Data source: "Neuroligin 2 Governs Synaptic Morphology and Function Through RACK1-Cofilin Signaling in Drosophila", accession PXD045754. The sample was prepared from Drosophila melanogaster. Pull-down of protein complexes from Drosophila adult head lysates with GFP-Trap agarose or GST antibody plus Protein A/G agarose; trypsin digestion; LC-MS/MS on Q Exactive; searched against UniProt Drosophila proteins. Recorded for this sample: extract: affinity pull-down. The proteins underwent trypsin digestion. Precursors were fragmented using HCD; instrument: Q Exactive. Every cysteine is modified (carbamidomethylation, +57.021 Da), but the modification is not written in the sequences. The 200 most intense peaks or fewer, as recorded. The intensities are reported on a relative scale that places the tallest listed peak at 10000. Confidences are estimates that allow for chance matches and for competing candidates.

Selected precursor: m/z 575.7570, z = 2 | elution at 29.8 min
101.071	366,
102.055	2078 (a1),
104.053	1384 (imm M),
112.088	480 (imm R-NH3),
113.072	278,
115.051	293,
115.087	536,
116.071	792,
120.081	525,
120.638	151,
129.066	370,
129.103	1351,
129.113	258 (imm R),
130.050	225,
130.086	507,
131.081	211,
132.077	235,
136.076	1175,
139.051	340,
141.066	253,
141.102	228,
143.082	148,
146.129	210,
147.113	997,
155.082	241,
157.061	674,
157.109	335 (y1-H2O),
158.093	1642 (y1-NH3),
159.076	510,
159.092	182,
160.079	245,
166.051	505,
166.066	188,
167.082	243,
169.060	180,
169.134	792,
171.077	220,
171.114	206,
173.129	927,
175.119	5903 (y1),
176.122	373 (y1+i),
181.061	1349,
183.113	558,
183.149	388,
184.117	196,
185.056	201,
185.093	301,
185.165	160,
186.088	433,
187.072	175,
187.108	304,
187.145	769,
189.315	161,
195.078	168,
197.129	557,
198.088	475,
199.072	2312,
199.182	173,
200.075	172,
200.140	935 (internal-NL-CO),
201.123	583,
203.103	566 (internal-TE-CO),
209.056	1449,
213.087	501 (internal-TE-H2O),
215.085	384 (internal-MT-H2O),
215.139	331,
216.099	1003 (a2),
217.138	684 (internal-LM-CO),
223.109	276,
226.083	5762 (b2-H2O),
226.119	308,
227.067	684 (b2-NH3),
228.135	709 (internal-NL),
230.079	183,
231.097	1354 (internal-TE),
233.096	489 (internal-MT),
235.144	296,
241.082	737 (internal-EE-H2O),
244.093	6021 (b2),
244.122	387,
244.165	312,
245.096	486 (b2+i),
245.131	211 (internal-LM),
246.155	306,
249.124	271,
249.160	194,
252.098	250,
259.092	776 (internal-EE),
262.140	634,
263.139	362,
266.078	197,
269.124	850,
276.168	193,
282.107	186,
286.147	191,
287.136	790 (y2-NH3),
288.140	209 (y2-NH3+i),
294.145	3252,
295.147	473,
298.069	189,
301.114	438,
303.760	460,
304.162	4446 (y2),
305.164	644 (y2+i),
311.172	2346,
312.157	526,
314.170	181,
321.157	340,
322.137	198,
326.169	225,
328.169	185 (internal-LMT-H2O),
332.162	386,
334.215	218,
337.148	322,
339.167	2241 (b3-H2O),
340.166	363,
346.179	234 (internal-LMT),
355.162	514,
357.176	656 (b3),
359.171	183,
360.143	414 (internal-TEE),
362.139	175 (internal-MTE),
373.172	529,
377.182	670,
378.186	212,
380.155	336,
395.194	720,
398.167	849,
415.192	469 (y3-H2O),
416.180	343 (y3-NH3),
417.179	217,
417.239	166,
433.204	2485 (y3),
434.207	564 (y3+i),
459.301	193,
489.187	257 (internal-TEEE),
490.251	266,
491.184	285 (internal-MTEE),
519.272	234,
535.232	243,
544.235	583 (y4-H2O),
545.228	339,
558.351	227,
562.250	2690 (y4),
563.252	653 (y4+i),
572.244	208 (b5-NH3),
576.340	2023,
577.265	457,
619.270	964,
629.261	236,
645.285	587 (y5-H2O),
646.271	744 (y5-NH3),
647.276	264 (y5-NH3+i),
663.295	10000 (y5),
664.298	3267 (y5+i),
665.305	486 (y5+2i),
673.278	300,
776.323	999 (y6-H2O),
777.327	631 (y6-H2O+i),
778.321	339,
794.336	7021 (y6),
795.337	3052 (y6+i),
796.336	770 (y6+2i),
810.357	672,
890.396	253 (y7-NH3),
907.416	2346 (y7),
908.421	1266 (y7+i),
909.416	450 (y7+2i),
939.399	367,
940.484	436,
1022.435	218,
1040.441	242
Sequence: ENLMTEEER, secure
Modifications: none | Formula: C45H75N13O20S | Calculated mass: 1149.4972 Da | Mass error: +1.9 ppm | Share of listed intensity explained: 61%